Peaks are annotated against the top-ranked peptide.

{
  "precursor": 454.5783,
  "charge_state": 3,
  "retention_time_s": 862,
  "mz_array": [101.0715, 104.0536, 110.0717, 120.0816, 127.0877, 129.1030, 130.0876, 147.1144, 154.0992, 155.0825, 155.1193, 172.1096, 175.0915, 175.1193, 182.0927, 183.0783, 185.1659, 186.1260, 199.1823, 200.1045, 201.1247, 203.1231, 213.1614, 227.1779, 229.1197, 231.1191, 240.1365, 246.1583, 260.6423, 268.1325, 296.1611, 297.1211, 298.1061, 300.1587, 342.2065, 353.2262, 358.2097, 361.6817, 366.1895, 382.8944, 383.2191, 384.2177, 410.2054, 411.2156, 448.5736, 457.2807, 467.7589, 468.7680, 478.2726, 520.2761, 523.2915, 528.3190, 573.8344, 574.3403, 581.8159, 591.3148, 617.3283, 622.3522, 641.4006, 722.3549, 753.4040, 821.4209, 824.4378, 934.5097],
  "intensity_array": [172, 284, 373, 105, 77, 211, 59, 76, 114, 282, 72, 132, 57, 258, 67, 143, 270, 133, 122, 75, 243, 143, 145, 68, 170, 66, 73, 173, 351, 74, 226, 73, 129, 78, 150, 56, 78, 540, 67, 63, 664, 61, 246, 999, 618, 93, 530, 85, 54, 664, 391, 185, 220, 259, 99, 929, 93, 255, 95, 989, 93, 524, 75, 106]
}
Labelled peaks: {"175.1193": "y(1) +R", "246.1583": "y(2) +A", "383.2191": "y(3) +H", "520.2761": "y(4) +H", "260.6423": "y(4)(2+)", "591.3148": "y(5) +A", "296.1611": "y(5)(2+)", "722.3549": "y(6) +M", "361.6817": "y(6)(2+)", "821.4209": "y(7) +V", "411.2156": "y(7)(2+)", "934.5097": "y(8) +I", "467.7589": "y(8)(2+)", "581.8159": "y(10)(2+) +DL", "617.3283": "y(11)(2+) +A", "200.1045": "b(2) +QA", "366.1895": "y(3)-NH3", "182.0927": "b(2)-H2O", "183.0783": "b(2)-NH3", "297.1211": "b(3)-H2O", "298.1061": "b(3)-NH3", "410.2054": "b(4)-H2O", "523.2915": "b(5)-H2O", "622.3522": "b(6)-H2O", "753.4040": "b(7)-H2O", "824.4378": "b(8)-H2O", "101.0715": "a(1)", "172.1096": "a(2)", "448.5736": "parent-H2O(3+)", "185.1659": "int. IV-CO", "199.1823": "int. LI-CO", "201.1247": "int. DL-CO", "203.1231": "int. VM-CO", "213.1614": "int. IV", "227.1779": "int. LI", "229.1197": "int. DL", "231.1191": "int. VM", "300.1587": "int. ADL", "342.2065": "int. DLI", "104.0536": "Imm-M", "110.0717": "Imm-H"}
Leading candidate: QADLIVMAHHAR, confident, 99%
Formula: C58H96N20O16S
Precursor mass error: +7.1 ppm
Share of listed intensity explained: 82%
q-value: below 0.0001
Protein match: Universal stress protein (C3Y92_14615, A0A4P6I3D2)
Location: 259-270
Residues whose order the peaks leave open: D3-L4

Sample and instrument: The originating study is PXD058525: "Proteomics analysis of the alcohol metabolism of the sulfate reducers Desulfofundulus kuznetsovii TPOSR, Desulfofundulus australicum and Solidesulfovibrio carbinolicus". Recorded for this sample: material: cells; genotype: wild type; treatment: electron donor: ethanol; dose: 20 mM; medium: sulfate basal medium with cobalt and vitamin B12; time: mid-exponential phase. Protease used: trypsin. Which instrument and fragmentation? Orbitrap Exploris 480 and HCD.